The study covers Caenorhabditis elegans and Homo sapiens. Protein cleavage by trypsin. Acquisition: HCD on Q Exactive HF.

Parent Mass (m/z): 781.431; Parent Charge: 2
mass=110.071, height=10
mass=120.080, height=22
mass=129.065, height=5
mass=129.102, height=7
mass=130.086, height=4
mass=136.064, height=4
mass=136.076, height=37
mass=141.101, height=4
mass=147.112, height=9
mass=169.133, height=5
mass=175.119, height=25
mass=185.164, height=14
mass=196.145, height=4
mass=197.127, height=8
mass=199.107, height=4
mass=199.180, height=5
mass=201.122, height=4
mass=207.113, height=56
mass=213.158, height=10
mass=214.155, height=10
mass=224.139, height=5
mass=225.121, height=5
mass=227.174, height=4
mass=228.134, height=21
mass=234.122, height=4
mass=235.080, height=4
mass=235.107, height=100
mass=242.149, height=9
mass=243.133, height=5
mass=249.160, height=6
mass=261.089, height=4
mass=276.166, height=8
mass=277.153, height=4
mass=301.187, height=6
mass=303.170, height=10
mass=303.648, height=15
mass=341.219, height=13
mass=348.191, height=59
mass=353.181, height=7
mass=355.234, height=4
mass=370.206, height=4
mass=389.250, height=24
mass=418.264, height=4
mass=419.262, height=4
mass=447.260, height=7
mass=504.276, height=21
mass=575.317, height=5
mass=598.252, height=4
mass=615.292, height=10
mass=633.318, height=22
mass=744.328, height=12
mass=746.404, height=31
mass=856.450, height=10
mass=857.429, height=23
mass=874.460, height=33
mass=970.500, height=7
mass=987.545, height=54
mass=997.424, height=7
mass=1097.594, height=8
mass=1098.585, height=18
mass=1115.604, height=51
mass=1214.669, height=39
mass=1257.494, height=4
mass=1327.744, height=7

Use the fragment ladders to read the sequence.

With a charge of 2+, the precursor at m/z 781.431 amounts to 1560.847 Da as a neutral molecule.

y series, read from the C-terminus, beginning at water plus a proton (19.018):
y1 175.119: +156.101 = R
y2 276.166: +101.047 = T
y3 389.250: +113.084 = L/I
y4 504.276: +115.026 = D
y5 633.318: +129.042 = E
y6 746.404: +113.086 = L/I
y7 874.460: +128.056 = Q
y8 987.545: +113.085 = L/I
y9 1115.604: +128.059 = Q
y10 1214.669: +99.065 = V
y11 1327.744: +113.075 = L/I
Gap from the last y ion to MH+: 234.11 = a gap that could be A + Y, or F + S, or H + P

b ladder, starting at 1.007 for a proton, read from the N-terminus:
b2 235.107: +234.100 = a gap that could be A + Y, or F + S, or H + P
b3 348.191: +113.084 = L/I
b4 447.260: +99.069 = V
b5 575.317: +128.057 = Q

From these steps alone: <gap 234.100>LVQLQLEDLTR. L = Leu or Ile.

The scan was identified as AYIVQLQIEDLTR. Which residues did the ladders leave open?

234.100 Da is AY, whose residues add up to 234.100.
Whole peptide: calculated 1560.851 Da, measured 1560.847.

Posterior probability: 99%
Fragment ions: b(2) = 235.11; b(3) = 348.19; a(2) = 207.11; y(8) = 987.55; y(9) = 1115.60; y(10) = 1214.67; Imm-Y = 136.08; y(7) = 874.46; y(6) = 746.40; y(1) = 175.12; y(3) = 389.25; y(7)-NH3 = 857.43; y(5) = 633.32; y(4) = 504.28; int. VQ = 228.13; y(9)-NH3 = 1098.59; int. IV-CO = 185.16; int. IVQ = 341.22; int. IV = 213.16; int. QL-CO = 214.16; y(7)-H2O = 856.45; int. QL = 242.15; y(2) = 276.17; y(9)-H2O = 1097.59; y(11) = 1327.74; b(4) = 447.26; int. YI-CO = 249.16; b(5) = 575.32; int. IE-H2O = 225.12; int. IE = 243.13; int. YI = 277.15; int. LQI = 355.23; int. QLQ = 370.21; a(4) = 419.26
Probable co-eluting peptide: SSAGIDHAEEMELLLENYYR (3+, m/z 780.69): y(5) = 744.33; y(7) = 970.50; b(10) = 997.42; b(12) = 1257.49